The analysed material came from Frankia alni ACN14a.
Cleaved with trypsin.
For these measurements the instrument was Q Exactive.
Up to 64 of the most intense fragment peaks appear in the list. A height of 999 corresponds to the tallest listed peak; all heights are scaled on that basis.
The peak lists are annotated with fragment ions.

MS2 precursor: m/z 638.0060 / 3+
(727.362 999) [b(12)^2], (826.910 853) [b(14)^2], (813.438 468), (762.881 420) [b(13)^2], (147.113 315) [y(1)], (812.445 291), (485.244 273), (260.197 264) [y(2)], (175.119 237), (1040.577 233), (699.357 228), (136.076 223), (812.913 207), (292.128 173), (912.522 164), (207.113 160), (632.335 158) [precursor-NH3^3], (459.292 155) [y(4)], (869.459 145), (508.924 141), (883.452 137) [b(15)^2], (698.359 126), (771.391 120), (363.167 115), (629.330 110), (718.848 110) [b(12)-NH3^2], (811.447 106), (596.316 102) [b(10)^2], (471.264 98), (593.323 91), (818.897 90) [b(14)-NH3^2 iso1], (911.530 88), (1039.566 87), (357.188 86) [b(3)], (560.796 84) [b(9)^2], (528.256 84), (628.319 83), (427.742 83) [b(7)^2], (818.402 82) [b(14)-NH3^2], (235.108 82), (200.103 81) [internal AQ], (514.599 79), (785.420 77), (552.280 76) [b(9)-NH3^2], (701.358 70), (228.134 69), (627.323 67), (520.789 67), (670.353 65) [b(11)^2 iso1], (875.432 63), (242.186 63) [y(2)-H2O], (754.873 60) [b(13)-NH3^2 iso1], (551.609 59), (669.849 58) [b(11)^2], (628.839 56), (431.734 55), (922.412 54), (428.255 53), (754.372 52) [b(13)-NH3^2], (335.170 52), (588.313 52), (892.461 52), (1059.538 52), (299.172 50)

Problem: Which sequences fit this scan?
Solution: RAELRVEHEAFDAQLK (confidence 99%)
Probable second peptide in the scan: YAGAVLAVTHDR/2 at m/z 636.84, with y(1) 175.119, b(2) 235.108, b(3) 292.128, b(4) 363.167, y(4) 528.256, y(5) 627.323, y(6) 698.359, y(7) 811.447